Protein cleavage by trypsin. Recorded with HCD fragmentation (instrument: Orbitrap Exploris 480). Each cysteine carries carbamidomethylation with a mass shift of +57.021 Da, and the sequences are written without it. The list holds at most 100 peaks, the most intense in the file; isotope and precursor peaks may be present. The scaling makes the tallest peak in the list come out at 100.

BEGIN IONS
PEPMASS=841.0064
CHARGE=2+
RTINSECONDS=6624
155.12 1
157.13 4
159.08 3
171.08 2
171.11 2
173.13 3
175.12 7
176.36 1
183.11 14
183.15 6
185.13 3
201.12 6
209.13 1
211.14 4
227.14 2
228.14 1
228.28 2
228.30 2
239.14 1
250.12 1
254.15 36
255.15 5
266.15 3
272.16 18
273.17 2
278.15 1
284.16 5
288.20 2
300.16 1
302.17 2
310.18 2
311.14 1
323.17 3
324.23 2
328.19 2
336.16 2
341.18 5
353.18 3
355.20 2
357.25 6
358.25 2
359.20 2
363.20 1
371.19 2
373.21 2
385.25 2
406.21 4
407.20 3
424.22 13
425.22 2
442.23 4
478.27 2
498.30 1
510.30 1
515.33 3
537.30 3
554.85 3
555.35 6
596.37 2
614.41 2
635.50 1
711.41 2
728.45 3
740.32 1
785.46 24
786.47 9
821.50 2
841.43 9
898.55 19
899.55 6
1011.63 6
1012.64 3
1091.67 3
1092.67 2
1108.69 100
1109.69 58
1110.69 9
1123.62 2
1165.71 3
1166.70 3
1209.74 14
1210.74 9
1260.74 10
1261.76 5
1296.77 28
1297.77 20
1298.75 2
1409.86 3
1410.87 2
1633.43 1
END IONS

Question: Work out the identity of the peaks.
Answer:
int AL-CO: 157.13
int SA: 159.08
int LG: 171.11
a2+: 173.13
y1+: 175.12
b2-H2O+: 183.11
int PI-CO: 183.15
int AL: 185.13
b2+: 201.12
int PI: 211.14
int NI: 228.14
b3-H2O+: 254.15
b3-H2O+ isotope: 255.15
b3+: 272.16
b3+ isotope: 273.17
int LST-H2O: 284.16
y2+: 288.20
int LST: 302.17
int PIL: 324.23
a4+: 357.25
a4+ isotope: 358.25
int SALS: 359.20
int ALST: 373.21
b4+: 385.25
y4-NH3+: 498.30
y4+: 515.33
y10++: 554.85
y11-H2O++: 596.37
y5+: 614.41
y6-NH3+: 711.41
y6+: 728.45
y7+: 785.46
y7+ isotope: 786.47
y8+: 898.55
y8+ isotope: 899.55
y9+: 1011.63
y9+ isotope: 1012.64
y10-NH3+: 1091.67
y10-NH3+ isotope: 1092.67
y10+: 1108.69
y10+ isotope: 1109.69
y10+ 2nd isotope: 1110.69
y11+: 1209.74
y11+ isotope: 1210.74
y12+: 1296.77
y12+ isotope: 1297.77
y13+: 1409.86
y13+ isotope: 1410.87

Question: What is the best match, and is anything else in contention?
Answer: LSALSTPILGNVNILR
How sure: very high, 99%

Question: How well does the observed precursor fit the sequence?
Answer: With a calculated m/z of 841.0040, the error comes to +2.9 ppm.

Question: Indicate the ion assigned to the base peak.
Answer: mz=1108.69; ion=y10+; description=the last 10 residues (PILGNVNILR), charge 1+

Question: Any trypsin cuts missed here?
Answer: No missed cleavages.

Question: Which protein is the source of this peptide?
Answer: AIMP2 thioredoxin-like domain-containing protein (101741291, A0A8R2APK7), residues 182 to 197.